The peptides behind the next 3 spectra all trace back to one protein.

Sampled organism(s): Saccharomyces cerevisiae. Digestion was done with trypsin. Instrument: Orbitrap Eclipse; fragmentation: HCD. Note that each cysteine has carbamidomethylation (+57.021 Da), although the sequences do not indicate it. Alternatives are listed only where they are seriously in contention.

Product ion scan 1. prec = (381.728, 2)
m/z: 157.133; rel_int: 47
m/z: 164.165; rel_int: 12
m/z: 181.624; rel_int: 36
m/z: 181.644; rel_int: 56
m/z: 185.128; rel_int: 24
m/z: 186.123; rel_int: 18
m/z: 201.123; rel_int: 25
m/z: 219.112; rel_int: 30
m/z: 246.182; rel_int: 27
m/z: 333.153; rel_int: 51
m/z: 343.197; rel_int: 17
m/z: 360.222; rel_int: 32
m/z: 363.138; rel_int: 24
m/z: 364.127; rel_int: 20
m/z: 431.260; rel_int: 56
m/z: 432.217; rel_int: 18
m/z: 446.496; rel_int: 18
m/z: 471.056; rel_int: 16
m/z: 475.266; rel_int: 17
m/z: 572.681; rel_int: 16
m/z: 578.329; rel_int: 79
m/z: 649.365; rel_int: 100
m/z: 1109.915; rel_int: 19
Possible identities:
- IAFANVK | 99%
Fragment annotation: 157.13 a2, 185.13 b2, 219.11 int. AF, 246.18 y2, 333.15 int. FAN, 343.20 y3-NH3, 360.22 y3, 431.26 y4, 578.33 y5, 649.37 y6

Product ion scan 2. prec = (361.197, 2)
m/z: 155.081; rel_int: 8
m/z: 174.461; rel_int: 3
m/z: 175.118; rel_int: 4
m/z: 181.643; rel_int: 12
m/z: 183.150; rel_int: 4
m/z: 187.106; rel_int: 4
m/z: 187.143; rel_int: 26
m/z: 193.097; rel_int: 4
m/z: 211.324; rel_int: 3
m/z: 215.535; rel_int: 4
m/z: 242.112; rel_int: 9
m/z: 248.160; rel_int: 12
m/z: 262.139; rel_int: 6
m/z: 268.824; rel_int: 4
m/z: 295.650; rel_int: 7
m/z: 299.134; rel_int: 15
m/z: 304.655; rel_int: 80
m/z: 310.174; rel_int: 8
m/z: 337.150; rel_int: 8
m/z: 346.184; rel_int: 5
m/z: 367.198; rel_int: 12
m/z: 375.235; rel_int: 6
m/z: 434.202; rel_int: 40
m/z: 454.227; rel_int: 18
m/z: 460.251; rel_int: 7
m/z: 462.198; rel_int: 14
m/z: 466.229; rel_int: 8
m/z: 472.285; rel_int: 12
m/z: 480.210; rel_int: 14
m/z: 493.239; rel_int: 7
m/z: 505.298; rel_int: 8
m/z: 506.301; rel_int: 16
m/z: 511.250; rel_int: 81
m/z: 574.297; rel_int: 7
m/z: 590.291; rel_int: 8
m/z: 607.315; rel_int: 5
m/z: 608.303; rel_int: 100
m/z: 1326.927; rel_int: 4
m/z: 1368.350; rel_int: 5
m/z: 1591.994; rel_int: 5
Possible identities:
- IPGSGYK | 99%
Fragment annotation: 155.08 int. PG, 183.15 a2, 242.11 int. PGS, 295.65 y6-H2O(2+), 299.13 int. PGSG, 304.66 y6(2+), 310.17 y2, 367.20 y3, 454.23 y4, 462.20 int. PGSGY, 493.24 y5-H2O, 511.25 y5, 590.29 y6-H2O, 608.30 y6

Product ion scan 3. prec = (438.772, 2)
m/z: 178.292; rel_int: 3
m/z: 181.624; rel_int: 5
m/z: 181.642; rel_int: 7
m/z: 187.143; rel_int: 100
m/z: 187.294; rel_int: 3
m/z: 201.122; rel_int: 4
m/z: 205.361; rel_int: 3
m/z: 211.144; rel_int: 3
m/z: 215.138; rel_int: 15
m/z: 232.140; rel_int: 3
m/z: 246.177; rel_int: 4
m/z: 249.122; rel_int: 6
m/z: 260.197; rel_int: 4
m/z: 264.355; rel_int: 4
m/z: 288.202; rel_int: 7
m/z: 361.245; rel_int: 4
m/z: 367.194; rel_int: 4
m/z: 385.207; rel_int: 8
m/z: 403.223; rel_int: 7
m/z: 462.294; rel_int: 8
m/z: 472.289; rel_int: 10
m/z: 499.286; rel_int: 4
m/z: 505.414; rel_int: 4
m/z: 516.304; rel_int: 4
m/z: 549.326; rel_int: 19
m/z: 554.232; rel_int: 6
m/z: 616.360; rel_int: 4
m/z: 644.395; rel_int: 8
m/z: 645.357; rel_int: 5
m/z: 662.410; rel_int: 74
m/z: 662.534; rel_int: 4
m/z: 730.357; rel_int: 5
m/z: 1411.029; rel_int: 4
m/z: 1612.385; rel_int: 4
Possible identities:
- TILSTTLK | 99%
Fragment annotation: 187.14 a2, 201.12 int. LS, 215.14 b2, 260.20 y2, 361.25 y3, 403.22 int. LSTT, 462.29 y4, 516.30 b5, 549.33 y5, 644.40 y6-H2O, 662.41 y6

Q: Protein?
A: Lipid droplet phospholipase 1 (LPL1, Q08448).

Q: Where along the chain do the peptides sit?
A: TILSTTLK (26-33), IAFANVK (191-197), IPGSGYK (230-236).

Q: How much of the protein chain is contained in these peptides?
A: The sequence coverage is 22 of 450 residues, equal to 5%.